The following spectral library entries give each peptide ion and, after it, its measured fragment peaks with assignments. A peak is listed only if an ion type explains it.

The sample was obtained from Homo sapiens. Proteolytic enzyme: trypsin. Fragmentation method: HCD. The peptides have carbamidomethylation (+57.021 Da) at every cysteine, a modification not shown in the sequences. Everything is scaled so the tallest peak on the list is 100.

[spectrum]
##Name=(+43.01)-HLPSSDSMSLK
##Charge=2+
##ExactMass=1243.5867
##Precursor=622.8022
#m/z  relative abundance (%)  Ion
104.054  6  imm(M)
110.072  45  imm(H)
129.103  31  y1-H2O
130.087  17  y1-NH3
147.113  31  y1
153.078  46  a1
157.098  2  int(PS-CO)
173.129  14  int(SL-CO)
181.073  100  b1
183.114  5  int(SL-H2O)
185.093  4  int(PS)
201.125  10  int(SL)
260.198  5  y2
266.161  6  a2
294.156  39  b2
347.230  5  y3
387.153  5  int(PSSD)
565.301  7  y5
614.285  16  precursor-NH3++
854.397  10  y8
933.437  7  y9-H2O
951.447  91  y9
1064.530  15  y10
Reliability: secure, 99%